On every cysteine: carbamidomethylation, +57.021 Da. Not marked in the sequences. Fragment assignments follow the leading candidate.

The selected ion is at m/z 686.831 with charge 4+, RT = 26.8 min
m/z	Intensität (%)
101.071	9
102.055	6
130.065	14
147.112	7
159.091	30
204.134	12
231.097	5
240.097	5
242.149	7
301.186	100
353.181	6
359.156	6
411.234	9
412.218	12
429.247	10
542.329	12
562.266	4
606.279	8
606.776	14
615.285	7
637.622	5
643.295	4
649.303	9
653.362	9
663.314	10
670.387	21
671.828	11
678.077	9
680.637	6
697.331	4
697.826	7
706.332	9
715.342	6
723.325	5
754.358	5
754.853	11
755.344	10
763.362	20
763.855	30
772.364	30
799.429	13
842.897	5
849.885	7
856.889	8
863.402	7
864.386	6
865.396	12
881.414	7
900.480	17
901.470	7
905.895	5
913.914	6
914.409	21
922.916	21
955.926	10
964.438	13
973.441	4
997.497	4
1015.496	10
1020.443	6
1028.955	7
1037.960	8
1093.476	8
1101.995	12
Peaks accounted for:
m/z 147.112: y1 +K
m/z 204.134: y2 +G
m/z 301.186: y3 +P
m/z 429.247: y4 +Q
m/z 542.329: y5 +I
m/z 670.387: y6 +Q
m/z 799.429: y7 +E
m/z 900.480: y8 +T
m/z 1015.496: y9 +D
m/z 242.149: b2 +QL
m/z 881.414: b8
m/z 615.285: b11²⁺ +PHN
m/z 671.828: b12²⁺ +I
m/z 715.342: b13²⁺ +S
m/z 772.364: b14²⁺ +N
m/z 865.396: b15²⁺ +W
m/z 922.916: b16²⁺ +D
m/z 973.441: b17²⁺ +T
m/z 649.303: b17³⁺
m/z 1037.960: b18²⁺ +E
m/z 1101.995: b19²⁺ +Q
m/z 411.234: y4-H2O
m/z 412.218: y4-NH3
m/z 653.362: y6-NH3
m/z 997.497: y9-H2O
m/z 353.181: b3-H2O
m/z 863.402: b8-H2O
m/z 864.386: b8-NH3
m/z 606.279: b11-H2O²⁺
m/z 606.776: b11-NH3²⁺
m/z 663.314: b12-NH3²⁺
m/z 763.362: b14-H2O²⁺
m/z 763.855: b14-NH3²⁺
m/z 856.889: b15-NH3²⁺
m/z 913.914: b16-H2O²⁺
m/z 914.409: b16-NH3²⁺
m/z 964.438: b17-H2O²⁺
m/z 1028.955: b18-H2O²⁺
m/z 1093.476: b19-NH3²⁺
m/z 101.071: a1
m/z 231.097: TE internal
m/z 359.156: TEQ internal
m/z 102.055: immonium E
m/z 159.091: immonium W
m/z 901.470: y8 M+1
Proposed peptide: QLEHQSSAPHNISNWDTEQIQPGK
Conf.: 0.99
Modified residues: none
Formula: C117H178N36O41
Intensity explained: 82%
Bonds covered: 15 of 23
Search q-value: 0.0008
Precursor neutral mass: 2743.295 Da

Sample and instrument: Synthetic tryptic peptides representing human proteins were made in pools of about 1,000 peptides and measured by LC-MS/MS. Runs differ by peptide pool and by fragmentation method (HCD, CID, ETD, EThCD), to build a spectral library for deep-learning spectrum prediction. Sample details: run type: standard; material: synthetic tryptic peptide pool. Mass spectrometer: Orbitrap Fusion ETD. Fragmentation method: HCD. These are synthetic peptides, not a digest.